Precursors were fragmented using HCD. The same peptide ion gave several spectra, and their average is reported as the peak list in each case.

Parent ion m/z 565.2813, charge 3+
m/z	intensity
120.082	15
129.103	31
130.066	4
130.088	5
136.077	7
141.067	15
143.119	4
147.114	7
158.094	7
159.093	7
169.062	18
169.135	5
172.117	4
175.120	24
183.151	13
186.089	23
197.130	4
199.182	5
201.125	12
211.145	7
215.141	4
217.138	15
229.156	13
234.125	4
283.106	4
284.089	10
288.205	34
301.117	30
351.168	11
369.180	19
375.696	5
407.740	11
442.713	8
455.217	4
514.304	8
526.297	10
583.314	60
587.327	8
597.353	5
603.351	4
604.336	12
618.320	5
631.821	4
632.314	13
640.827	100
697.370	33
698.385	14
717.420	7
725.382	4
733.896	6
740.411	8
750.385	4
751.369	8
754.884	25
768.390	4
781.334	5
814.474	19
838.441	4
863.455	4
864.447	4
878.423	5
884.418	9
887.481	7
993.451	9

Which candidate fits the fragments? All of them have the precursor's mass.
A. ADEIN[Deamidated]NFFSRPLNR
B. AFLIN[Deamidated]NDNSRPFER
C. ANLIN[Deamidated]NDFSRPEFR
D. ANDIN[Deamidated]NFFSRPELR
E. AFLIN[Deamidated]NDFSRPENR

Answer: D (ANDIN[Deamidated]NFFSRPELR). Match counts for b and y ions: 1 for A, 1 for B, 3 for C, 10 for D and 1 for E.

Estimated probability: 95%
Fragment matches: 120.082 (imm(F)), 158.094 (a2), 169.062 (b2-NH3), 175.120 (y1), 186.089 (b2), 283.106 (b3-H2O), 284.089 (b3-NH3), 288.205 (y2), 301.117 (b3), 514.304 (y4), 526.297 (y8^2+), 583.314 (y9^2+), 631.821 (y10-H2O^2+), 632.314 (y10-NH3^2+), 640.827 (y10^2+), 697.370 (y11^2+), 740.411 (y6-NH3), 751.369 (b13-H2O^2+), 754.884 (y12^2+), 887.481 (y7-NH3)